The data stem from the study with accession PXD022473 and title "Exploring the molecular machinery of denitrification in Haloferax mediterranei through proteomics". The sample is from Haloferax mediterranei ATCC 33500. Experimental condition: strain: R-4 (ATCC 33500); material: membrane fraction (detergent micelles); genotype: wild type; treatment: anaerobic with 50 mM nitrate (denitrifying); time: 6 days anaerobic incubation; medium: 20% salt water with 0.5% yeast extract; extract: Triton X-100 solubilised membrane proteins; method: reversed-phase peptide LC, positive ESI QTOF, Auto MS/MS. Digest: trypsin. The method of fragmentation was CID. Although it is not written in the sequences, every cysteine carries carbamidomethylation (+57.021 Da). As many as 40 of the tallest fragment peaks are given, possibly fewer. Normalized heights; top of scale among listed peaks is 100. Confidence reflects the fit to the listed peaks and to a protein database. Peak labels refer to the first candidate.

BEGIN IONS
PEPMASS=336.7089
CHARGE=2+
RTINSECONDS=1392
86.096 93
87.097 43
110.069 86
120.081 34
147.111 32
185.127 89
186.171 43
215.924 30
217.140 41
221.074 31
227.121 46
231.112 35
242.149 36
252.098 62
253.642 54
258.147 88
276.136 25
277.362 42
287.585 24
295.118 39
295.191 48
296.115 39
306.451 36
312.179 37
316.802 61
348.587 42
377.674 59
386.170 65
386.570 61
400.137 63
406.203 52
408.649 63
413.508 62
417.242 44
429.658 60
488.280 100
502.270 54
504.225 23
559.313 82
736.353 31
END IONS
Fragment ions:
| m/z | ion |
|---|---|
| 147.11 | y1 |
| 488.28 | y5 |
| 559.31 | y6 |
| 185.13 | b2 |
| 86.10 | L/I immonium |
Top hit: LALGGNK - 0.90
Mass error: +9.8 ppm
Bond coverage: 3 of 6
From protein: Flavin-nucleotide-binding protein (HFX_2536, I3R7K7)
Order taken from the database: L3-N6